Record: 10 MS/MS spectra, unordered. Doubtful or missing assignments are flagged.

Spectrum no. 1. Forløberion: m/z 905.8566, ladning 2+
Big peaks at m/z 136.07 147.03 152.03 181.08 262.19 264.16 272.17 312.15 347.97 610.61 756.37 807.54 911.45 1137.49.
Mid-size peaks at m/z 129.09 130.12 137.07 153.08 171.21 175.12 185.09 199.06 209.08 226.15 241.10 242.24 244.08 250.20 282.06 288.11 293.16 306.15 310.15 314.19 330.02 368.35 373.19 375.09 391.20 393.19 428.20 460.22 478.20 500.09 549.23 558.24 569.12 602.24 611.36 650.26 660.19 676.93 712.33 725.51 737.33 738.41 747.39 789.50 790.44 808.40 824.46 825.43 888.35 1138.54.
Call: LT(+79.97)PTT(+79.97)PESSSTGTEDK 80%; else LTPT(+79.97)T(+79.97)PESSSTGTEDK 10%; else LT(+79.97)PT(+79.97)TPESSSTGTEDK 10%
Ion assignments, assuming the first: {"129.09": "y1-H2O", "147.03": "y1", "262.19": "y2", "373.19": "y3-H2O", "391.20": "y3", "549.23": "y5", "650.26": "y6", "737.33": "y7", "824.46": "y8", "825.43": "y8 13C", "911.45": "y9", "1137.49": "y11", "1138.54": "y11 13C"}

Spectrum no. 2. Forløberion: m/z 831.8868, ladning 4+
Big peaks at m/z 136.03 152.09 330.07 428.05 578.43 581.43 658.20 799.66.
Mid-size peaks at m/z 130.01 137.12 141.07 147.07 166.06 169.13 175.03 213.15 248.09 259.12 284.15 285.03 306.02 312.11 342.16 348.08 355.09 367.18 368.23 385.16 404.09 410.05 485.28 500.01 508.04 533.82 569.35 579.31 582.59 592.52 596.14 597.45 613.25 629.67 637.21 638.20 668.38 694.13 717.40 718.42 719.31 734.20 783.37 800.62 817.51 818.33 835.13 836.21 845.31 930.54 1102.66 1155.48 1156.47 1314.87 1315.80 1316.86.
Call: none found

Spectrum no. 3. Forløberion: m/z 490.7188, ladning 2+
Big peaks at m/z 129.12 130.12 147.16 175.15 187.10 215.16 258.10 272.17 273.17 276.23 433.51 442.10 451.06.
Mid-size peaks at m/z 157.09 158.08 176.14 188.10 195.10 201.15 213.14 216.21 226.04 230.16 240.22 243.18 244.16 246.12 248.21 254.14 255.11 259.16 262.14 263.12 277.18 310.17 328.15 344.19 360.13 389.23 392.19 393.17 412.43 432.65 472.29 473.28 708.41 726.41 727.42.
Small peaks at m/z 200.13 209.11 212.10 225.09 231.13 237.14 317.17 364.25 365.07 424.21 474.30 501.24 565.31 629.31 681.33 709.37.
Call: no reliable match

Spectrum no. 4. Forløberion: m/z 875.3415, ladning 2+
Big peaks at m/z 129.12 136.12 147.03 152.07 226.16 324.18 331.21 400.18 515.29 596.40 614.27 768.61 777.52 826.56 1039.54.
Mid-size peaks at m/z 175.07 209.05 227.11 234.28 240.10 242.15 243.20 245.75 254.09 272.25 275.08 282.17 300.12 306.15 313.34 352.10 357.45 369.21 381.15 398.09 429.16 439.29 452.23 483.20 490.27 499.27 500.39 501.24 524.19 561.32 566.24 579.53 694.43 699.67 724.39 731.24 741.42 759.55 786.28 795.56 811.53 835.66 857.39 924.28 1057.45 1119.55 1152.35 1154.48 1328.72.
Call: RS(+79.97)PSADQSLDDS(+79.97)PSK 98%
Ion assignments: {"129.12": "a1 or y1-H2O", "147.03": "y1", "226.16": "b2-H3PO4", "234.28": "y2", "306.15": "b2-H2O", "324.18": "b2", "331.21": "y3", "400.18": "y4-H3PO4", "490.27": "b4-H2O", "515.29": "y5-H3PO4", "561.32": "b5-H2O", "596.40": "b6-H3PO4", "694.43": "b6", "724.39": "b7-H3PO4", "811.53": "b8-H3PO4", "826.56": "parent-H3PO4²⁺", "1039.54": "b10-H3PO4", "1119.55": "b10-H2O", "1154.48": "b11-H3PO4 or y10-NH3", "1328.72": "y13-H3PO4"}

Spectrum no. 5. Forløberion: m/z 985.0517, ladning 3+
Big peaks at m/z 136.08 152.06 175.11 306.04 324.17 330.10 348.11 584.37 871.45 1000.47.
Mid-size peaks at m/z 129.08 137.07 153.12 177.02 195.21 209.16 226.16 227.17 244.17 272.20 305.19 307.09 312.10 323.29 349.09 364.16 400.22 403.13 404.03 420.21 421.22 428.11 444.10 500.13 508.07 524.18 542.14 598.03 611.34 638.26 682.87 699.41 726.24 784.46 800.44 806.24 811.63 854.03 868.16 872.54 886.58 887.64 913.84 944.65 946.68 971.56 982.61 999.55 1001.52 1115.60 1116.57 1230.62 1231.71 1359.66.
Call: RS(+79.97)PQGSSESTSS(+79.97)DKEDDEATDYVFR 25%; else RS(+79.97)PQGSSESTS(+79.97)SDKEDDEATDYVFR 20%; else RS(+79.97)PQGSSES(+79.97)TSSDKEDDEATDYVFR 5%
Ion assignments, assuming the first: {"129.08": "a1", "136.08": "immonium Y", "175.11": "y1", "226.16": "b2-H3PO4 or b4-H3PO4²⁺", "305.19": "y2-NH3", "323.29": "b3-H3PO4", "324.17": "b2", "403.13": "b3-H2O", "584.37": "y4", "699.41": "y5", "800.44": "y6", "871.45": "y7", "872.54": "y7 13C", "982.61": "y8-H2O", "999.55": "b10-H3PO4", "1000.47": "y8", "1001.52": "y8 13C", "1115.60": "y9", "1116.57": "y9 13C", "1230.62": "y10", "1231.71": "y10 13C", "1359.66": "y11"}

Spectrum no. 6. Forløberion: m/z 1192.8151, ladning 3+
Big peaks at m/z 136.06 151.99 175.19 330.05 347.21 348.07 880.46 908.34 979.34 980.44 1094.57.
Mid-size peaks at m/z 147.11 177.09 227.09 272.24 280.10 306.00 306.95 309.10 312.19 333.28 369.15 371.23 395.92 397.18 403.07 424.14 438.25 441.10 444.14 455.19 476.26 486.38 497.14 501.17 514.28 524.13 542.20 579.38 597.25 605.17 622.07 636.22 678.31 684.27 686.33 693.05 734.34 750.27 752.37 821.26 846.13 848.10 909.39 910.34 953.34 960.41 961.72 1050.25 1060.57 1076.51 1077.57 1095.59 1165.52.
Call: no peptide assigned

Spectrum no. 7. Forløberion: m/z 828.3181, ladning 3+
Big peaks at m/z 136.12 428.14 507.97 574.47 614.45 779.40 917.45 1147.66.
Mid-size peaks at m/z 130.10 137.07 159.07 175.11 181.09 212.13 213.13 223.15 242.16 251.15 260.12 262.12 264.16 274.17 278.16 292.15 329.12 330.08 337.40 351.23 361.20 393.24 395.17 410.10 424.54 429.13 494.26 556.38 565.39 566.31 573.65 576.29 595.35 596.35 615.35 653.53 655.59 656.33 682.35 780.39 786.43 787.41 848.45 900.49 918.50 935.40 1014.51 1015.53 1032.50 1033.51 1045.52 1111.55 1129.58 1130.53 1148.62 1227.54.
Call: no confident match

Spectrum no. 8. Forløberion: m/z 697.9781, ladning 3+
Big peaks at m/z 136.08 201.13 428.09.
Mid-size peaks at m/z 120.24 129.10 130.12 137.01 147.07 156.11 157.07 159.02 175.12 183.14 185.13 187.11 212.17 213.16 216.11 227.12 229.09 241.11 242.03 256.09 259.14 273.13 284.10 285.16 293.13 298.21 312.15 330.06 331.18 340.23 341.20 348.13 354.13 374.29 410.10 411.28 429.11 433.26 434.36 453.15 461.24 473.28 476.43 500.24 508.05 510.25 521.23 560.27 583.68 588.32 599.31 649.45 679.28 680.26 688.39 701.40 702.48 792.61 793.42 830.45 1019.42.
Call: SPLYVQSMEEELDVTGS(+79.97)K 95%; else SPLYVQSMEEELDVT(+79.97)GSK 5%
Ion assignments, assuming the first: {"129.10": "y1-H2O", "136.08": "immonium Y", "147.07": "y1", "185.13": "b2", "216.11": "y2-H3PO4", "273.13": "y3-H3PO4", "298.21": "b3", "354.13": "y3-NH3", "374.29": "y4-H3PO4", "461.24": "b4", "473.28": "y5-H3PO4", "560.27": "b5", "588.32": "y6-H3PO4", "688.39": "b6", "701.40": "y7-H3PO4", "830.45": "y8-H3PO4"}

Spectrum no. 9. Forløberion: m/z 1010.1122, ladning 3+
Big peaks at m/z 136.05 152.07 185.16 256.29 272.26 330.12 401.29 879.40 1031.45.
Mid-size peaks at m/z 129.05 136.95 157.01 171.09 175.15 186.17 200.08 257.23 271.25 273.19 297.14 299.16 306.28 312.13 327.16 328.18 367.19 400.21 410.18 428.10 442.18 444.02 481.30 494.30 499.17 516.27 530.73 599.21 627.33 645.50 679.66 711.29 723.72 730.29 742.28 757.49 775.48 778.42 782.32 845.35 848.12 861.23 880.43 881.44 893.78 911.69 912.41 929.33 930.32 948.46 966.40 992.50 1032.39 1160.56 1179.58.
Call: not identified

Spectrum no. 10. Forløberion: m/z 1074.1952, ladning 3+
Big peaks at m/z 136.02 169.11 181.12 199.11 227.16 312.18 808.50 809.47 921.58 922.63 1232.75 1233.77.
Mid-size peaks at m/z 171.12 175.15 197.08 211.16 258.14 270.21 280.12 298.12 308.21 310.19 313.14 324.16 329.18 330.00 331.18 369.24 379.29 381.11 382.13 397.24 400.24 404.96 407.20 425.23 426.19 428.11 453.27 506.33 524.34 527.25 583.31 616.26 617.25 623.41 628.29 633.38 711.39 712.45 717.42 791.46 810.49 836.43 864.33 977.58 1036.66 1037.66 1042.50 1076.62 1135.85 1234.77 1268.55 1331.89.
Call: unknown

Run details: Material from Mus musculus was analysed. Mass spectrometer used: Orbitrap Fusion Lumos. Fragment tolerance: 0.5 m/z.